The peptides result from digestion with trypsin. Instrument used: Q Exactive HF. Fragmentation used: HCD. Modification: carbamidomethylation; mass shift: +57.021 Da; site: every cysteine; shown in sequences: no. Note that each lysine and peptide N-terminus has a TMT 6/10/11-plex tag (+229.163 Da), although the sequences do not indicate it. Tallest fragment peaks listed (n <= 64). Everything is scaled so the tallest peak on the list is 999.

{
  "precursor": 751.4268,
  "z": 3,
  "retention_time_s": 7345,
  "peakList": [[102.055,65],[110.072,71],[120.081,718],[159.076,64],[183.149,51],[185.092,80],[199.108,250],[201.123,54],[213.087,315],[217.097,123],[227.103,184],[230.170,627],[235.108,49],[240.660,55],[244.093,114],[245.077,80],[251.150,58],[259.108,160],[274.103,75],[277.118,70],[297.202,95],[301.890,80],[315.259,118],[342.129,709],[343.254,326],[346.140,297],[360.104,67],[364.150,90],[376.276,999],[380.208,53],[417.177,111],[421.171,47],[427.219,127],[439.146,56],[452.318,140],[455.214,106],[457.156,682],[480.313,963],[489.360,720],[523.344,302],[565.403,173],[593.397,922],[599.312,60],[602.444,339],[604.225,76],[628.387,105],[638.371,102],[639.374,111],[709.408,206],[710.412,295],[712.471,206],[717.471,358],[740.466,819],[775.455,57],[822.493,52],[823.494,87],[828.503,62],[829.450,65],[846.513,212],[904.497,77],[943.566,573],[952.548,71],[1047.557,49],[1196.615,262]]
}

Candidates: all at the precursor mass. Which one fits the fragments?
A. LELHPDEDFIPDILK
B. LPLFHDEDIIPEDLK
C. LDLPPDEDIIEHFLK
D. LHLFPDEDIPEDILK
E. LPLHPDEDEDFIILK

Option D.

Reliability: 99%
Interpreted peaks:
  376.276 y1
  489.360 y2
  602.444 y3
  717.471 y4
  846.513 y5
  943.566 y6
  343.254 b1
  480.313 b2
  240.660 b2^2
  593.397 b3
  297.202 b3^2
  740.466 b4
  952.548 b6
  1196.615 b8
  828.503 y5-18
  315.259 a1
  452.318 a2
  565.403 a3
  712.471 a4
  185.092 internal PD-28
  199.108 internal PE-28
  213.087 internal PD
  227.103 internal PE
  245.077 internal DE
  251.150 internal HL
  342.129 internal PDE
  360.104 internal DED
  455.214 internal EDIP
  457.156 internal PDED
  102.055 immonium E
  110.072 immonium H
  120.081 immonium F
  230.170 cleaved tag